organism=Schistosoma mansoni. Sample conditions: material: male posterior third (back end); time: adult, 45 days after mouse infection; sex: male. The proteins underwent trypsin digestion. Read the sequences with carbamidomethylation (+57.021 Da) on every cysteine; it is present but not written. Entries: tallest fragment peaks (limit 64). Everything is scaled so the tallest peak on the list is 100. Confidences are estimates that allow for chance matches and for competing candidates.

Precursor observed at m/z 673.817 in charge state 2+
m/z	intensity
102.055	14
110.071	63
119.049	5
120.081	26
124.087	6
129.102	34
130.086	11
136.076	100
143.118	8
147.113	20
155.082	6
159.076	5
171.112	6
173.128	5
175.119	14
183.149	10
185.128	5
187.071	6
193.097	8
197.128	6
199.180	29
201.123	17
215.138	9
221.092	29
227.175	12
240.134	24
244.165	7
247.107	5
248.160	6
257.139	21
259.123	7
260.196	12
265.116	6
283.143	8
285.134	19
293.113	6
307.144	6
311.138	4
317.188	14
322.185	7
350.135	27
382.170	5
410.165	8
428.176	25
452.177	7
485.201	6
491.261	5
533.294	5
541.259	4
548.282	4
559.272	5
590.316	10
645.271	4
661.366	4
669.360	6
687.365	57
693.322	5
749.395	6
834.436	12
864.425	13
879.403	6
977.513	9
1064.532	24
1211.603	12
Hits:
1. YGEYFPGTGDLK (very strong)
Modifications: none; Formula: C63H87N13O20; Calculated monoisotopic mass: 1345.6190 Da; Matched intensity: 46%; Backbone bonds with an ion: 8 of 11; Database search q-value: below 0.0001; Measured neutral mass: 1345.619 Da
Assignments: 102.055 [imm. E], 120.081 [imm. F], 129.102 [y1-H2O], 130.086 [y1-NH3], 136.076 [imm. Y], 147.113 [y1], 193.097 [a2], 221.092 [b2], 260.196 [y2], 350.135 [b3], 428.176 [int. PGTGD], 533.294 [y5], 541.259 [int. PGTGDL], 590.316 [y6], 669.360 [y7-H2O], 687.365 [y7], 834.436 [y8]